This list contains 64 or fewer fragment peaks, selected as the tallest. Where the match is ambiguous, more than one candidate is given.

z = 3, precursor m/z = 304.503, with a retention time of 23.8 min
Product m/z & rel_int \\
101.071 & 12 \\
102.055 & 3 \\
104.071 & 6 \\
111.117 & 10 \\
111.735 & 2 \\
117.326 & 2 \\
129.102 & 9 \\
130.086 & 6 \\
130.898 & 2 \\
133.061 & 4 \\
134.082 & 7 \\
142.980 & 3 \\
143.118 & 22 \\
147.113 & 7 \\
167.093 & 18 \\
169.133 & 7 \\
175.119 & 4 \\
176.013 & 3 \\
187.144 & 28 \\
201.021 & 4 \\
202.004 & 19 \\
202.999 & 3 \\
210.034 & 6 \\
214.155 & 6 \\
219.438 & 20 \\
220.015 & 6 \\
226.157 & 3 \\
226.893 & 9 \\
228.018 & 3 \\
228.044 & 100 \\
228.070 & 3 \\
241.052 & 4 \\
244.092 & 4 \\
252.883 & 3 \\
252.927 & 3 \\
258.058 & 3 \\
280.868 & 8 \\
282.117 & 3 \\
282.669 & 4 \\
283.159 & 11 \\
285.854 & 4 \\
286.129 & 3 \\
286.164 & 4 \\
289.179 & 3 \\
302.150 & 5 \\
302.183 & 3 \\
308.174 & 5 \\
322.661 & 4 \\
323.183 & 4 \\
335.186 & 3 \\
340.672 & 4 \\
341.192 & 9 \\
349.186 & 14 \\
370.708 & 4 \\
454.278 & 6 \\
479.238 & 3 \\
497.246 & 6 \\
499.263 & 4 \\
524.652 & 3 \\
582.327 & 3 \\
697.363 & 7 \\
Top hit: TIDQIH(cam)K, 0.90
Elemental formula: C39H66N12O13
Explained intensity: 25%
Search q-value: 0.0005
From protein: Eukaryotic translation initiation factor 4 gamma 1 (EIF4G1, Q04637)
Position in protein: 1001-1007
Measured neutral mass: 910.487 Da
Residues whose order the peaks leave open: T1-I2
Interpreted peaks: [(101.071, "Imm-Q"), (129.102, "y1-H2O"), (130.086, "y1-NH3"), (147.113, "y1"), (187.144, "a2"), (283.159, "y4-NH3++"), (323.183, "y2-H2O"), (340.672, "y5-NH3++"), (341.192, "y2"), (349.186, "y5++"), (454.278, "y3"), (582.327, "y4"), (697.363, "y5")]

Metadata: Sample source (organism): Homo sapiens. Sample details: material: CD4+ T helper cells (TH0 culture); treatment: UV crosslinking; extract: oligo-dT RNA interactome capture eluate, RNase treated. Peptides were produced with trypsin as the protease. The fragmentation method was HCD, and the measurements were made on Q Exactive HF.